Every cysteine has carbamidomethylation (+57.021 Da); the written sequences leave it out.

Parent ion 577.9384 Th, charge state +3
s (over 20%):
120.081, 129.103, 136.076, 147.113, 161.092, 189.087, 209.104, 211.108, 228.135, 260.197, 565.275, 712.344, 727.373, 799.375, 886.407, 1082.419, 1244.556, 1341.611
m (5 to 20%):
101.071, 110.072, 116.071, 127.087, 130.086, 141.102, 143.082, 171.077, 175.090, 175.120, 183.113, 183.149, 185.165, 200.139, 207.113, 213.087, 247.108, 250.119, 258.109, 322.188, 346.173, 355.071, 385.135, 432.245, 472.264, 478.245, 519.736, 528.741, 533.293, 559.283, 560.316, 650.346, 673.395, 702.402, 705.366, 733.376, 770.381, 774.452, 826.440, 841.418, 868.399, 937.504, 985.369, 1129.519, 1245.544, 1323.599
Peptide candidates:
* INYPN(+0.98)GDMVGHTGDLK, probability 0.99
PTMs: deamidation on N5
Formula: C74H114N20O26S
Calculated mass: 1730.7934 Da
Mass error: -0.0 ppm
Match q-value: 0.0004
Protein: 2,3-bisphosphoglycerate-independent phosphoglycerate mutase (PGAM, Q38AH1)
Position in protein: 418-433
Measured neutral mass: 1730.793 Da
Peak annotations: 110.072 is imm H | 129.103 is y1-H2O | 130.086 is y1-NH3 | 136.076 is imm Y | 147.113 is y1 | 200.139 is a2 | 211.108 is b2-NH3 | 213.087 is PN(+0.98) internal | 228.135 is b2 | 260.197 is y2 | 385.135 is PN(+0.98)GD internal | 432.245 is y4 | 533.293 is y5 | 565.275 is y11^2+ | 727.373 is y7 | 826.440 is y8 | 1244.556 is y12 | 1323.599 is y13-H2O | 1341.611 is y13

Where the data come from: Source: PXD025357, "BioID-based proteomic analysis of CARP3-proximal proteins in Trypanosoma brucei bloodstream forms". Sample organism: Trypanosoma brucei. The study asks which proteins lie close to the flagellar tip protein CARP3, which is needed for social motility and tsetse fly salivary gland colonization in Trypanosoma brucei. The protease used was trypsin. The measurements were made on Q Exactive. Fragment peaks have been charge-reduced to 1+ wherever their charge could be determined.